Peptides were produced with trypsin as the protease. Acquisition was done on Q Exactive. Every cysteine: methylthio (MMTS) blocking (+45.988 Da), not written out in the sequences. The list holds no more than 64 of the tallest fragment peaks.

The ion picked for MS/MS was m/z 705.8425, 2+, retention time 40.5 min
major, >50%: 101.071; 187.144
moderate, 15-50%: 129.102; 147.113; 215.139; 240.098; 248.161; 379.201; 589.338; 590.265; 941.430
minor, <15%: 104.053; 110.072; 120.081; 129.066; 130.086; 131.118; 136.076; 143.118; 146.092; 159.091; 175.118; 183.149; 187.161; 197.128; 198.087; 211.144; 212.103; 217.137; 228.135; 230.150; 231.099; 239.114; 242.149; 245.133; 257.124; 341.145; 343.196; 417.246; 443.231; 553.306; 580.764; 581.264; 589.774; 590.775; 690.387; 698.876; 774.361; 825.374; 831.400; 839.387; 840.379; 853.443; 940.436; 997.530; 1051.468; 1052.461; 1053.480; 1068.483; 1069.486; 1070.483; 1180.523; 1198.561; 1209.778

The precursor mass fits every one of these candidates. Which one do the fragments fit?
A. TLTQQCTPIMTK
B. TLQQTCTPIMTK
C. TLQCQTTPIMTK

Option B, TLQQTCTPIMTK. Series b and y, matched ions: 7 for A, 10 for B and 8 for C.

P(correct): 99%
Peak labels: 187.14 a2; 101.07 Imm-Q; 589.34 y5; 215.14 b2; 248.16 y2; 379.20 y3; 147.11 y1; 129.10 y1-H2O; 590.27 y10-NH3++; 940.44 y8; 183.15 internal PI-CO; 257.12 internal QQ; 242.15 internal LQ; 217.14 internal IM-CO; 343.20 b3; 589.77 y10-H2O++; 839.39 y7; 690.39 y6; 130.09 y1-NH3; 1068.48 y9; 230.15 y2-H2O; 104.05 Imm-M; 211.14 internal PI; 1051.47 y9-NH3; 245.13 internal IM; 197.13 b2-H2O; 443.23 internal TPIM